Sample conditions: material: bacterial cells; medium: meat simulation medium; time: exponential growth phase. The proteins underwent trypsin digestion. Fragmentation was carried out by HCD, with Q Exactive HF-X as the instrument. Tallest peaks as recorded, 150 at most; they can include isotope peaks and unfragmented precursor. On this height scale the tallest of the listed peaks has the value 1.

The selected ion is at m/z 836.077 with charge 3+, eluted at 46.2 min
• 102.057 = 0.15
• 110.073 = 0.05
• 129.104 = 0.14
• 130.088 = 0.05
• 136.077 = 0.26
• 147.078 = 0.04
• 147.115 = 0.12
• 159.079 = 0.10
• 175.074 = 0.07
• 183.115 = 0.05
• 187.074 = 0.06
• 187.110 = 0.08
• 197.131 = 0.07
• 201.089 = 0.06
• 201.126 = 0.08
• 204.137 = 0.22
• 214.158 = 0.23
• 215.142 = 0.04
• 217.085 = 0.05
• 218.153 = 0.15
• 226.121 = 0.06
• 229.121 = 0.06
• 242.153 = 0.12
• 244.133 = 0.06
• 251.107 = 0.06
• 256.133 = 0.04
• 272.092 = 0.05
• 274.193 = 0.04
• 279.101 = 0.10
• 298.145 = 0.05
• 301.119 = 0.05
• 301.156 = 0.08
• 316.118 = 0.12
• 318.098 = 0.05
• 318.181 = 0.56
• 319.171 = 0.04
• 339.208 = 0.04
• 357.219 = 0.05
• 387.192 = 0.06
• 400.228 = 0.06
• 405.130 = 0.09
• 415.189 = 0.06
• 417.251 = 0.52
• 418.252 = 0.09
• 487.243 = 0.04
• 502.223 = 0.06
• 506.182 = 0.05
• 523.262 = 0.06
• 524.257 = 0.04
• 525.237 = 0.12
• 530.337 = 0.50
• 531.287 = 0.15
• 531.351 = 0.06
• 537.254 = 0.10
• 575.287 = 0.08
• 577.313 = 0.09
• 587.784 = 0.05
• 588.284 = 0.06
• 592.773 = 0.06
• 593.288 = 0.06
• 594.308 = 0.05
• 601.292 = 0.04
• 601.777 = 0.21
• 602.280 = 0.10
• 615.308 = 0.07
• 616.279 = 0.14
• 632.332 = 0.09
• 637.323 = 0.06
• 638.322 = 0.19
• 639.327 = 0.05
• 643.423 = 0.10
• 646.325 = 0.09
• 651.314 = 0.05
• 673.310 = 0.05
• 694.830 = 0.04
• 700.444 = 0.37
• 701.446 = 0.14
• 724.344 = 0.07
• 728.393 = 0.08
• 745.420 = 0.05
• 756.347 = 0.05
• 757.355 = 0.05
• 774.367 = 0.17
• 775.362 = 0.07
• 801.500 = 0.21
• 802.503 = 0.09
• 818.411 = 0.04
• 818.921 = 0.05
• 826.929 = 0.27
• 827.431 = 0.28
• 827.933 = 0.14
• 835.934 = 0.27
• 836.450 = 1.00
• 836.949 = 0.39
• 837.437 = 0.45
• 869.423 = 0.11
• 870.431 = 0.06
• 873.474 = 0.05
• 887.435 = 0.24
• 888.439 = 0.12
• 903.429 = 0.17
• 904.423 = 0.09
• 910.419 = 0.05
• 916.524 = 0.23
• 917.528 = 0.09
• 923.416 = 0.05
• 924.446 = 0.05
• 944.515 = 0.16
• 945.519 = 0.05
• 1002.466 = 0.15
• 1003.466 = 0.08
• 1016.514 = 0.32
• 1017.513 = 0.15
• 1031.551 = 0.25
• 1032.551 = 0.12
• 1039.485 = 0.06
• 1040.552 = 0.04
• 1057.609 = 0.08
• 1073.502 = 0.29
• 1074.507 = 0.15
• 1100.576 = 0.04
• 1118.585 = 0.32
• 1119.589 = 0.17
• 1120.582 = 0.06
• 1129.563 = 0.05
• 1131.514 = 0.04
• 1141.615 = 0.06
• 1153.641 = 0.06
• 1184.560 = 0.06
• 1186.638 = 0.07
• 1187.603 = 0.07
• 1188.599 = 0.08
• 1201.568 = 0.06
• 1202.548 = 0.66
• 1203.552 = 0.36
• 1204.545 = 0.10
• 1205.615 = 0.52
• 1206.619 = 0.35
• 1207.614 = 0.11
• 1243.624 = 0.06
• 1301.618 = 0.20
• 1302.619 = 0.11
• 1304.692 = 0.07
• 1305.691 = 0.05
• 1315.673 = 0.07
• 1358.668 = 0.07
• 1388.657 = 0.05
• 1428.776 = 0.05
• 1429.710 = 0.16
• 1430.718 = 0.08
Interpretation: YDSIHGTLN(deam)AEVSSDDTGIIVNGK [99%]
Calculated monoisotopic mass: 2505.1871 Da; Matched intensity: 58%; Precursor neutral mass: 2505.209 Da; Residues the ladder does not order: Y1-D2, S3-H5, T7-L8
Peak assignments:
102.057 → E immonium
110.073 → H immonium
129.104 → y(1)-H2O
130.088 → y(1)-NH3
136.077 → Y immonium
147.078 → internal SS-CO
147.115 → y(1)
159.079 → internal GT
175.074 → internal SS
183.115 → internal SI-H2O
187.074 → internal N(deam)A
187.110 → y(2)-NH3
197.131 → internal TL-H2O
201.089 → internal AE
201.126 → internal SI
204.137 → y(2)
215.142 → internal TL
217.085 → internal DT
229.121 → internal LN(deam)
251.107 → a(2)
279.101 → b(2)
301.156 → y(3)-NH3
316.118 → internal N(deam)AE
318.098 → internal SDD
318.181 → y(3)
387.192 → internal GTLN(deam)
400.228 → y(4)-NH3
405.130 → internal SSDD
415.189 → internal N(deam)AEV
417.251 → y(4)
418.252 → y(4) 13C
530.337 → y(5)
537.254 → b(10)^2
588.284 → a(5)
592.773 → b(11)-H2O^2
594.308 → y(12)-H2O^2
601.777 → b(11)^2
602.280 → b(11)^2 13C
616.279 → b(5)
643.423 → y(6)
651.314 → b(12)^2
673.310 → b(6)
694.830 → b(13)^2
700.444 → y(7)
701.446 → y(7) 13C
756.347 → b(7)-H2O
801.500 → y(8)
802.503 → y(8) 13C
869.423 → b(8)-H2O
870.431 → b(8)-H2O 13C
887.435 → b(8)
888.439 → b(8) 13C
916.524 → y(9)
917.528 → y(9) 13C
1002.466 → b(9)
1003.466 → b(9) 13C
1031.551 → y(10)
1032.551 → y(10) 13C
1073.502 → b(10)
1074.507 → b(10) 13C
1100.576 → y(11)-H2O
1118.585 → y(11)
1119.589 → y(11) 13C
1187.603 → y(12)-H2O
1188.599 → y(12)-NH3
1202.548 → b(11)
1203.552 → b(11) 13C
1204.545 → b(11) 13C2
1205.615 → y(12)
1206.619 → y(12) 13C
1207.614 → y(12) 13C2
1301.618 → b(12)
1302.619 → b(12) 13C
1304.692 → y(13)
1305.691 → y(13) 13C
1388.657 → b(13)